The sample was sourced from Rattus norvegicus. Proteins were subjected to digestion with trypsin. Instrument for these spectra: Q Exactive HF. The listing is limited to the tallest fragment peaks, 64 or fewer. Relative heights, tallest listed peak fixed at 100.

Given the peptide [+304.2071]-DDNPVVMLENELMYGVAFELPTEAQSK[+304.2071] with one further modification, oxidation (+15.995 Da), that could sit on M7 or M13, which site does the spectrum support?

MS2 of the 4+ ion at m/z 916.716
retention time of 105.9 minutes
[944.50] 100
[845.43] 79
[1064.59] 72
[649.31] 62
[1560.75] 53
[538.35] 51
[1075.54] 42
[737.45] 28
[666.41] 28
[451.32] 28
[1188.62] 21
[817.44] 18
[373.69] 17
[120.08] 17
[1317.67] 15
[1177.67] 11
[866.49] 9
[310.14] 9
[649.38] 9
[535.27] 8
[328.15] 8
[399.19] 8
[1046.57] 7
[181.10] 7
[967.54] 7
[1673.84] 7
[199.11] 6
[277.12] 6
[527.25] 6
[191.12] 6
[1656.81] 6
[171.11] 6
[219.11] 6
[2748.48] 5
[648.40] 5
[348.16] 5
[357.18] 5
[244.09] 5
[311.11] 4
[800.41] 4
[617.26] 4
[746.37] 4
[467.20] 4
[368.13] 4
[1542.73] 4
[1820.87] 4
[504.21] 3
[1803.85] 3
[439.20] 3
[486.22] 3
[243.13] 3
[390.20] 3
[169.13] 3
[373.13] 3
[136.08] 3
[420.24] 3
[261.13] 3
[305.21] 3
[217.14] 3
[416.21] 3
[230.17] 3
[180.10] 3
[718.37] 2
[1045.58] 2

Take b7 at 1075.54, b8 at 1188.62 and b11 at 1560.75: this evidence fits M13 and not M7. It is on M13, making the peptide [+304.2071]-DDNPVVMLENELM[+15.9949]YGVAFELPTEAQSK[+304.2071].

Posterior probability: 0.99
What each peak is:
120.08	F immonium
136.08	Y immonium
171.11	int(VA)
181.10	int(PT-H2O)
191.12	int(AF-CO)
199.11	int(PT)
219.11	int(AF)
243.13	int(LE)
244.09	int(EN)
261.13	int(LM[+15.9949])
277.12	int(FE)
305.21	cleaved tag
310.14	int(PTE-H2O)
311.11	int(M[+15.9949]Y)
328.15	int(PTE)
348.16	int(AFE)
357.18	int(LEN)
368.13	int(M[+15.9949]YG)
373.13	int(ENE)
390.20	int(FEL)
399.19	int(PTEA)
420.24	b1
451.32	y1
486.22	int(LENE)
504.21	int(NELM[+15.9949])
527.25	int(PTEAQ)
535.27	b2
538.35	y2
648.40	y3-H2O
649.31	b3
649.38	y3-NH3
666.41	y3
718.37	a4
737.45	y4
746.37	b4
817.44	a5
845.43	b5
866.49	y5
944.50	b6
967.54	y6
1046.57	y7-H2O
1064.59	y7
1075.54	b7
1177.67	y8
1188.62	b8
1317.67	b9
1542.73	b11-H2O
1560.75	b11
1656.81	b12-NH3
1673.84	b12
1803.85	b13-NH3
1820.87	b13